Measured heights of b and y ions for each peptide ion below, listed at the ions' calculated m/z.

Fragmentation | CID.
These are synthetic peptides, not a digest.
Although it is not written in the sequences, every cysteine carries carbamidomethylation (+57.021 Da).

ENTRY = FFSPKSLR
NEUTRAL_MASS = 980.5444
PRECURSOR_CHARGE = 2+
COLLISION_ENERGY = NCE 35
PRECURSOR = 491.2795
344.211 = 100 y6²⁺, 687.415 = 93 y6, 600.383 = 92 y5
295.144 = 31 b2, 382.176 = 21 b3, 417.745 = 19 y7²⁺
300.695 = 16 y5²⁺, 375.235 = 14 y3, 503.330 = 8 y4
834.483 = 5 y7, 175.119 = 5 y1, 807.440 = 5 b7
252.169 = 5 y4²⁺, 479.229 = 3 b4, 288.203 = 2 y2
694.356 = 1 b6, 607.324 = 1 b5, 404.224 = 1 b7²⁺
304.166 = 1 b5²⁺

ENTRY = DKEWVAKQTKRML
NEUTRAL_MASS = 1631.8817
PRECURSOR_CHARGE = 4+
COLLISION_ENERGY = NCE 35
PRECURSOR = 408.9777
488.292 = 100 y8²⁺, 537.826 = 31 y9²⁺, 463.927 = 20 y11³⁺
559.251 = 20 b4, 362.857 = 19 b9³⁺, 452.773 = 17 y7²⁺
420.913 = 16 y10³⁺, 325.864 = 15 y8³⁺, 373.172 = 14 b3
388.726 = 12 y6²⁺, 501.270 = 10 b12³⁺, 547.338 = 10 y4
132.102 = 9 y1, 329.175 = 8 b8³⁺, 329.663 = 8 b5²⁺
365.182 = 8 b6²⁺, 506.626 = 7 y12³⁺, 419.243 = 7 y3
358.887 = 7 y9³⁺, 776.445 = 6 y6, 630.866 = 5 y10²⁺
648.386 = 5 y5, 244.129 = 4 b2, 457.589 = 4 b11³⁺
324.697 = 3 y5²⁺, 280.129 = 3 b4²⁺, 429.229 = 3 b7²⁺
187.090 = 3 b3²⁺, 493.259 = 3 b8²⁺, 302.185 = 3 y7³⁺
658.320 = 3 b5, 286.489 = 2 b7³⁺, 263.142 = 2 y2
695.387 = 2 y11²⁺, 274.173 = 1 y4²⁺, 183.118 = 1 y4³⁺
210.125 = 1 y3²⁺, 759.435 = 1 y12²⁺, 259.486 = 1 y6³⁺
729.357 = 1 b6, 985.510 = 1 b8, 857.452 = 1 b7
405.556 = 1 b10³⁺, 904.540 = 1 y7, 975.577 = 1 y8
751.401 = 1 b12²⁺

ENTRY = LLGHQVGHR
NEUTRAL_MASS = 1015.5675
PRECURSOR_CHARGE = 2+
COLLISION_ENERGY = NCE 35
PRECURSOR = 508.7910
395.707 = 100 y7²⁺, 468.268 = 70 y4, 596.326 = 55 y5
790.407 = 48 y7, 842.463 = 47 b8, 452.249 = 45 y8²⁺
369.199 = 45 y3, 312.178 = 42 y2, 175.119 = 40 y1
367.196 = 28 y6²⁺, 421.256 = 28 b4, 648.383 = 27 b6
549.314 = 17 b5, 705.404 = 14 b7, 227.175 = 10 b2
733.385 = 10 y6, 284.197 = 6 b3, 298.667 = 2 y5²⁺
211.132 = 1 b4²⁺, 275.161 = 1 b5²⁺

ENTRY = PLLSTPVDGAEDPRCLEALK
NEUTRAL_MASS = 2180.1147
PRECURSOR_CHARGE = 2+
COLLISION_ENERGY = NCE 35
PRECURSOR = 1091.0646
986.545 = 100 y8, 1195.584 = 45 b12, 1358.673 = 23 y12
823.456 = 14 b8, 1669.821 = 7 y15, 985.996 = 4 y18²⁺
835.414 = 4 y15²⁺, 929.454 = 3 y17²⁺, 961.470 = 3 b18²⁺
1473.700 = 2 y13, 1230.615 = 2 y10, 885.938 = 2 y16²⁺
679.840 = 1 y12²⁺, 512.308 = 1 b5, 1850.895 = 1 b17
951.515 = 1 b10, 925.951 = 1 b17²⁺, 1101.572 = 1 y9
1770.869 = 1 y16, 1301.652 = 1 y11, 708.429 = 1 b7
889.492 = 1 y7, 1448.738 = 1 b14, 733.391 = 1 y6
324.228 = 1 b3, 880.477 = 1 b9, 1080.557 = 1 b11
1857.901 = 1 y17, 1042.538 = 1 y19²⁺, 411.260 = 1 b4
573.361 = 1 y5, 737.354 = 1 y13²⁺, 331.234 = 1 y3
1572.769 = 1 y14, 861.430 = 1 b16²⁺, 609.361 = 1 b6
1921.932 = 1 b18, 1721.853 = 1 b16, 460.277 = 1 y4
804.888 = 1 b15²⁺, 615.811 = 1 y10²⁺, 1608.769 = 1 b15
1292.637 = 1 b13, 1970.985 = 1 y18, 651.330 = 1 y11²⁺

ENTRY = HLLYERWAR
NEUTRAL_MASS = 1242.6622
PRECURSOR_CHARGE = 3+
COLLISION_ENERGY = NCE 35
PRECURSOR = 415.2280
497.267 = 100 y7²⁺, 553.809 = 72 y8²⁺, 251.150 = 25 b2
294.672 = 16 y4²⁺, 406.724 = 8 b6²⁺, 440.725 = 8 y6²⁺
432.235 = 6 y3, 535.283 = 4 b8²⁺, 175.119 = 3 y1
527.298 = 3 b4, 656.340 = 3 b5, 364.234 = 2 b3
499.764 = 2 b7²⁺, 359.193 = 2 y5²⁺, 588.336 = 2 y4
246.156 = 1 y2, 717.379 = 1 y5, 216.621 = 1 y3²⁺
880.442 = 1 y6, 123.582 = 1 y2²⁺, 812.441 = 1 b6
1069.558 = 1 b8, 126.079 = 1 b2²⁺

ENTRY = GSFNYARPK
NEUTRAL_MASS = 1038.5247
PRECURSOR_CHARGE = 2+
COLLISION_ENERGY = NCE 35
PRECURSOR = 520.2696
471.304 = 100 y4, 634.367 = 91 y5, 448.243 = 73 y7²⁺
748.410 = 55 y6, 796.374 = 46 b7, 400.267 = 26 y3
491.759 = 25 y8²⁺, 374.709 = 24 y6²⁺, 244.166 = 23 y2
406.172 = 15 b4, 569.235 = 11 b5, 447.217 = 7 b8²⁺
895.478 = 5 y7, 893.426 = 4 b8, 640.273 = 3 b6
292.129 = 2 b3, 317.687 = 2 y5²⁺, 147.113 = 1 y1
236.156 = 1 y4²⁺

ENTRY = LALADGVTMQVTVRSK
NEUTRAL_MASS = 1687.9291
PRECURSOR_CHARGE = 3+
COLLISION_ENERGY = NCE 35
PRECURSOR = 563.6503
752.911 = 100 y14²⁺, 696.369 = 26 y13²⁺, 788.430 = 15 y15²⁺
660.851 = 13 y12²⁺, 185.128 = 5 b2, 603.337 = 4 y11²⁺
298.213 = 2 b3, 689.430 = 2 y6, 484.277 = 2 b5
525.292 = 2 y9²⁺, 817.489 = 1 y7, 409.248 = 1 y7²⁺
369.250 = 1 b4, 574.826 = 1 y10²⁺, 541.298 = 1 b6
728.403 = 1 b14²⁺, 640.366 = 1 b7, 489.314 = 1 y4
590.362 = 1 y5, 741.414 = 1 b8, 234.145 = 1 y2
390.246 = 1 y3, 245.161 = 1 y4²⁺, 1000.513 = 1 b10
345.219 = 1 y6²⁺, 1099.582 = 1 b11, 948.530 = 1 y8
1299.698 = 1 b13

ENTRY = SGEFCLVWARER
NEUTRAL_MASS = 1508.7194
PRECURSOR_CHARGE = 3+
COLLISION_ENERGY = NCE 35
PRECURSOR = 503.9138
618.819 = 100 y9²⁺, 683.340 = 53 y10²⁺, 545.285 = 38 y8²⁺
711.851 = 19 y11²⁺, 359.193 = 14 y5²⁺, 465.269 = 13 y7²⁺
408.727 = 10 y6²⁺, 274.103 = 8 b3, 421.172 = 4 b4
145.061 = 2 b2, 793.355 = 1 b7, 266.154 = 1 y4²⁺
581.202 = 1 b5, 694.286 = 1 b6, 668.311 = 1 b11²⁺
175.119 = 1 y1, 603.790 = 1 b10²⁺, 717.379 = 1 y5
531.300 = 1 y4, 979.434 = 1 b8, 304.162 = 1 y2
460.263 = 1 y3, 1050.471 = 1 b9

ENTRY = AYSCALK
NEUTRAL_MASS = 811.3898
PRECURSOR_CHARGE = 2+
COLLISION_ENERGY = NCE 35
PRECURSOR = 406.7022
578.297 = 100 y5, 235.108 = 33 b2, 371.184 = 15 y6²⁺
666.292 = 14 b6, 147.113 = 14 y1, 553.208 = 10 b5
322.140 = 9 b3, 491.265 = 6 y4, 246.136 = 6 y4²⁺
260.197 = 5 y2, 331.234 = 3 y3, 482.170 = 3 b4
741.360 = 3 y6

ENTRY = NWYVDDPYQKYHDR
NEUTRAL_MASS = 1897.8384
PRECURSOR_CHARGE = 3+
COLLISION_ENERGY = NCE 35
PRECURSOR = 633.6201
799.865 = 100 y12²⁺, 718.334 = 28 y11²⁺, 718.363 = 28 y5
553.773 = 21 y8²⁺, 668.799 = 13 y10²⁺, 611.286 = 8 y9²⁺
301.130 = 7 b2, 464.193 = 7 b3, 793.315 = 2 b6
862.871 = 2 b13²⁺, 563.261 = 1 b4, 590.268 = 1 y4
892.905 = 1 y13²⁺, 1106.538 = 1 y8, 678.288 = 1 b5
846.422 = 1 y6, 427.205 = 1 y3, 805.357 = 1 b12²⁺
505.246 = 1 y7²⁺, 290.146 = 1 y2, 359.685 = 1 y5²⁺
295.638 = 1 y4²⁺, 1009.485 = 1 y7, 1181.490 = 1 b9
214.106 = 1 y3²⁺, 423.714 = 1 y6²⁺, 655.296 = 1 b10²⁺
890.368 = 1 b7, 1309.585 = 1 b10, 1053.431 = 1 b8
1221.565 = 1 y9, 1336.592 = 1 y10

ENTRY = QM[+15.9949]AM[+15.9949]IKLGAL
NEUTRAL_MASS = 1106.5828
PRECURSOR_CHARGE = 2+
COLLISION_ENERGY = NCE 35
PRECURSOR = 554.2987
488.751 = 100 b9²⁺, 501.340 = 48 y5, 614.424 = 21 y6
832.496 = 18 y8, 373.245 = 9 y4, 416.752 = 8 y8²⁺
607.258 = 7 b5, 761.459 = 7 y7, 260.160 = 4 y3
276.101 = 4 b2, 203.139 = 4 y2, 976.495 = 4 b9
490.269 = 3 y9²⁺, 453.233 = 3 b8²⁺, 848.437 = 3 b7
424.722 = 3 b7²⁺, 494.174 = 2 b4, 735.353 = 2 b6
381.233 = 1 y7²⁺, 905.458 = 1 b8, 347.138 = 1 b3
251.173 = 1 y5²⁺, 979.531 = 1 y9, 368.180 = 1 b6²⁺

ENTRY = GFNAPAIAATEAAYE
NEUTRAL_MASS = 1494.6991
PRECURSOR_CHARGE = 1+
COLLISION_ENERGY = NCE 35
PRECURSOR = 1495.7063
1348.653 = 100 b14, 1185.590 = 74 b13, 1114.553 = 31 b12
1043.516 = 19 b11, 1106.536 = 18 y11, 813.425 = 9 b9
914.473 = 9 b10, 742.388 = 8 b8, 671.351 = 5 b7
1177.573 = 5 y12, 825.362 = 5 y8, 938.447 = 3 y9
1291.616 = 2 y13, 683.288 = 2 y6, 754.325 = 1 y7
558.267 = 1 b6, 1009.484 = 1 y10, 487.230 = 1 b5
582.241 = 1 y5, 453.198 = 1 y4

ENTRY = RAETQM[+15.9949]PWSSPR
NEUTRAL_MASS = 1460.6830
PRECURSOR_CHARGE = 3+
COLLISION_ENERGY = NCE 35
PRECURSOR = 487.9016
367.169 = 100 b6²⁺, 729.368 = 74 y6, 365.188 = 70 y6²⁺
446.236 = 35 y4, 733.330 = 33 b6, 586.294 = 27 b5
508.735 = 20 b8²⁺, 438.705 = 19 y7²⁺, 359.204 = 15 y3
552.251 = 9 b9²⁺, 632.315 = 6 y5, 293.651 = 5 b5²⁺
876.403 = 5 y7, 357.188 = 3 b3, 458.236 = 3 b4
272.172 = 3 y2, 415.695 = 2 b7²⁺, 553.258 = 2 y9²⁺
595.767 = 1 b10²⁺, 502.735 = 1 y8²⁺, 228.146 = 1 b2
175.119 = 1 y1, 617.780 = 1 y10²⁺, 653.298 = 1 y11²⁺
229.622 = 1 b4²⁺, 223.622 = 1 y4²⁺, 644.293 = 1 b11²⁺
1016.462 = 1 b8, 180.106 = 1 y3²⁺, 179.098 = 1 b3²⁺
830.383 = 1 b7, 1103.494 = 1 b9, 1004.462 = 1 y8

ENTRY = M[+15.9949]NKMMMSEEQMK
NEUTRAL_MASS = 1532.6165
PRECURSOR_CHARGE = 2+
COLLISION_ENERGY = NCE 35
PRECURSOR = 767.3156
1144.451 = 100 y9, 1013.410 = 88 y8, 882.370 = 61 y7
751.329 = 60 y6, 636.776 = 33 y10²⁺, 652.262 = 29 b5
535.254 = 22 y4, 521.221 = 22 b4, 664.297 = 20 y5
1272.546 = 19 y10, 693.798 = 18 y11²⁺, 694.263 = 17 b11²⁺
783.302 = 14 b6, 999.377 = 14 b8, 1387.518 = 13 b11
1256.478 = 13 b10, 628.743 = 12 b10²⁺, 262.086 = 11 b2
1128.419 = 10 b9, 390.181 = 9 b3, 406.212 = 7 y3
870.334 = 7 b7, 278.153 = 6 y2, 507.209 = 4 y8²⁺
1386.588 = 4 y11, 572.729 = 3 y9²⁺, 500.192 = 3 b8²⁺
392.155 = 2 b6²⁺, 441.688 = 2 y7²⁺, 376.168 = 1 y6²⁺